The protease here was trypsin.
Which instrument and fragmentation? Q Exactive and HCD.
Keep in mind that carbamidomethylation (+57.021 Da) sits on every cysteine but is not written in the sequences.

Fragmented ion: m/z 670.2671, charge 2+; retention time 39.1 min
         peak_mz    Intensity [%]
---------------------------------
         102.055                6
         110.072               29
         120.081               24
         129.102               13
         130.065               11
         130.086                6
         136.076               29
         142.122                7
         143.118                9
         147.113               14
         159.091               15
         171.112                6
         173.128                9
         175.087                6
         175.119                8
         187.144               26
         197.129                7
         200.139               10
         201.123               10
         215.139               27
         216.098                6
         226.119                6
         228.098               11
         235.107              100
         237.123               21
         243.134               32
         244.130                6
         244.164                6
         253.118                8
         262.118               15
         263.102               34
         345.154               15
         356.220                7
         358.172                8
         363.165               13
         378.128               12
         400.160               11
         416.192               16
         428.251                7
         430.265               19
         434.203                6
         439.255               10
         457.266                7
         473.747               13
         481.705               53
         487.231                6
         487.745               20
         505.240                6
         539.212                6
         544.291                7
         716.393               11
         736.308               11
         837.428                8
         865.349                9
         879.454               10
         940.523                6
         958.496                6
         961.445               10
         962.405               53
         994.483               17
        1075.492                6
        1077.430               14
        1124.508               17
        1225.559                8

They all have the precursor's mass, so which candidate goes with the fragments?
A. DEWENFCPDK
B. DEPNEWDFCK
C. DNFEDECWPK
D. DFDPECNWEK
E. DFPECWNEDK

The answer is D, DFDPECNWEK. The number of matched b and y ions is 1 for A, 1 for B, 2 for C, 8 for D and 4 for E.

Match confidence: confident, 99%
Fragment matches: {"a2+": 235.107, "y7++": 481.705, "y7+": 962.405, "b2+": 263.102, "F immonium": 120.081, "W immonium": 159.091, "y1+": 147.113, "y8+": 1077.430, "y1-H2O+": 129.102, "b3+": 378.128, "y5+": 736.308, "y6+": 865.349, "E immonium": 102.055, "y1-NH3+": 130.086}